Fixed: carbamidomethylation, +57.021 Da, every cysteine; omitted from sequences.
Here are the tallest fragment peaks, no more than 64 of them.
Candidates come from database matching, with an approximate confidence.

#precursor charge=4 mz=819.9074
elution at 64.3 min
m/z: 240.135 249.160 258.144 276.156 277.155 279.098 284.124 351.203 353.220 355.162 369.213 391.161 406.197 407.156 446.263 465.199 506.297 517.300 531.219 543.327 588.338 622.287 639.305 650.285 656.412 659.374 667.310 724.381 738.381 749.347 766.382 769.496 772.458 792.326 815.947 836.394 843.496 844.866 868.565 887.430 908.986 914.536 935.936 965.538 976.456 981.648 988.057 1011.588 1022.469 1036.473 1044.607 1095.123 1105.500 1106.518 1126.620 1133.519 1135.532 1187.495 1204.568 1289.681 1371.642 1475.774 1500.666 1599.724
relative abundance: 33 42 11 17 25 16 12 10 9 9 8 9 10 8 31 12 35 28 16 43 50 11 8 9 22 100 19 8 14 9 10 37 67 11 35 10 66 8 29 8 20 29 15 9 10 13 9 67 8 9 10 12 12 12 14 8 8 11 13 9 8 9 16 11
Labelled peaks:
240.135 internal PAA
249.160 a_2
258.144 y_2-18
276.156 y_2
277.155 b_2
279.098 internal YD
284.124 internal DPA
353.220 internal PAAI
355.162 internal DPAA
391.161 internal ENF
406.197 b_3
407.156 internal YEN
446.263 y_4
465.199 internal SVYD
506.297 y_11^2+
517.300 y_5
588.338 y_6
650.285 b_5-17
659.374 y_7
667.310 b_5
738.381 a_6
749.347 b_6-17
766.382 b_6
772.458 y_8
843.496 y_9
914.536 y_10
935.936 b_17-18^2+
1011.588 y_11
1126.620 y_12
1133.519 b_20^2+
1289.681 y_13
1475.774 y_15
1500.666 b_13-17
Possible identities:
1) LYENFVEALDAHDNGISVYDPAAIAAAGIEK (0.99)
Elemental formula: C147H222N36O49
Theoretical neutral mass: 3275.5986 Da
Intensity explained: 65%
Bonds covered: 16 of 30
Protein: Uncharacterized protein (FUG_LOCUS179025, A0A2H3GVB2)
Probable second peptide in the scan: GPITIETLDHGSGPVIVILPSLAR [z=3] - b_4 369.213, y_5 543.327, y_6 656.412, y_7 769.496, y_8 868.565, y_9 981.648

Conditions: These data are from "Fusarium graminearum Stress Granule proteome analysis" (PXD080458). Sample origin: Fusarium graminearum. Proteolysis: trypsin. Instrument of acquisition: Q Exactive.